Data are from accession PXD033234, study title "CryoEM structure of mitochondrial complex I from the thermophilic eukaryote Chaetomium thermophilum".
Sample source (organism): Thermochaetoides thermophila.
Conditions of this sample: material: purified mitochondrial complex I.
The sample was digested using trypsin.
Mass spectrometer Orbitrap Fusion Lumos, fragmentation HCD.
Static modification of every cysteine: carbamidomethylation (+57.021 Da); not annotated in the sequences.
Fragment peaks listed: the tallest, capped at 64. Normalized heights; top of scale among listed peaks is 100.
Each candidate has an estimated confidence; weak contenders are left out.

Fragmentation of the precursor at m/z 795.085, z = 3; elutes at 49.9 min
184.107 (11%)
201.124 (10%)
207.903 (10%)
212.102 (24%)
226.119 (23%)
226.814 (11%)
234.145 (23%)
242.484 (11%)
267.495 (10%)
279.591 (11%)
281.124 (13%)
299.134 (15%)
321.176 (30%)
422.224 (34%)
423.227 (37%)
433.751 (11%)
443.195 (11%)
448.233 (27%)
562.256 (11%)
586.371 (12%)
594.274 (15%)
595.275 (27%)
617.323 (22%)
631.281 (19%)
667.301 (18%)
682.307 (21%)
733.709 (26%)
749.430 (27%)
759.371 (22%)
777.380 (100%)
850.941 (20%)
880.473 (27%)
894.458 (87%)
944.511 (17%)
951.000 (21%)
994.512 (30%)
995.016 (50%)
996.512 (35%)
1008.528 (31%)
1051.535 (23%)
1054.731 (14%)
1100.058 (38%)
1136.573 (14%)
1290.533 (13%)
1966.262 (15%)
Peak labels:
448.233  y(4)
850.941  y(16)(2+)
894.458  y(17)(2+) +S
951.000  y(18)(2+) +I
994.512  y(19)(2+) +S
1051.535  y(20)(2+) +N
1100.058  y(21)(2+) +P
733.709  y(21)(3+)
594.274  y(10)-NH3(2+)
995.016  b(20)-H2O(2+)
281.124  internal-PNS-H2O
299.134  internal-PNS
Possible identities:
- ALPNSISGLAALANERIEDAMAR 0.90
Formula: C100H171N31O34S | Calculated monoisotopic mass: 2382.2325 Da | Bonds covered: 7 of 22 | Order taken from the database: A1-L2, G8-D19, A20-R23